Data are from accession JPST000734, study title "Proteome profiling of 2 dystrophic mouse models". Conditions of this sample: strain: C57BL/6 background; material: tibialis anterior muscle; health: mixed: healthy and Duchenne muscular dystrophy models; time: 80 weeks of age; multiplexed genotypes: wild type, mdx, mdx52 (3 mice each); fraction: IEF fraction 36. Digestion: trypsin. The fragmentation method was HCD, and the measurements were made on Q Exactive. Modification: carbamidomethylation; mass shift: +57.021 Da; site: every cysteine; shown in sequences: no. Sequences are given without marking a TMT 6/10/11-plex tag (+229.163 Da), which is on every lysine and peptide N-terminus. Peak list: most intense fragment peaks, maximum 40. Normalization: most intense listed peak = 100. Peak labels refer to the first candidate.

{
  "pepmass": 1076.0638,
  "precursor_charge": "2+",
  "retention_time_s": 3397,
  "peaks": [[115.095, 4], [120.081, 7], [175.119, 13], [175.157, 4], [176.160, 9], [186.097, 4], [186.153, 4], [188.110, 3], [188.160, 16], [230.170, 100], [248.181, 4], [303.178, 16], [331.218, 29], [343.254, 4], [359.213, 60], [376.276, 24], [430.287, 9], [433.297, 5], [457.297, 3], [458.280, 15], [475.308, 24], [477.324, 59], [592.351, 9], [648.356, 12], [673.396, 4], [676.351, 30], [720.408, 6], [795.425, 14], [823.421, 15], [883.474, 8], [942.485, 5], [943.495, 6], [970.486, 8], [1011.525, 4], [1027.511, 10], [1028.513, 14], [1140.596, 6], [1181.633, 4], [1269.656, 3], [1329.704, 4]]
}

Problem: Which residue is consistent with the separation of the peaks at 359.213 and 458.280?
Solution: The residue matching the gap of 99.067 is valine (V), residue mass 99.068.

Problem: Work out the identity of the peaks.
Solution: [(376.276, "y1 +K"), (477.324, "y2 +T"), (592.351, "y3 +D"), (720.408, "y4 +Q"), (883.474, "y5 +Y"), (1011.525, "y6 +Q"), (1181.633, "y8 +GL"), (359.213, "b1 +E"), (458.280, "b2 +V"), (676.351, "b3 +W[+31.9898]"), (823.421, "b4 +F"), (970.486, "b5 +F"), (1027.511, "b6 +G"), (1140.596, "b7 +L"), (331.218, "a1"), (430.287, "a2"), (648.356, "a3"), (795.425, "a4"), (120.081, "Imm-F"), (230.170, "cleaved tag")]

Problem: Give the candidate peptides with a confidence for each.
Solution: EVW[+31.9898]FFGLQYQDTK, probability 90%

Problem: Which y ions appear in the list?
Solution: y1, y2, y3, y4, y5, y6 and y8.

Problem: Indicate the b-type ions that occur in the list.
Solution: b1, b2, b3, b4, b5, b6 and b7.

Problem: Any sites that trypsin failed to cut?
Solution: None.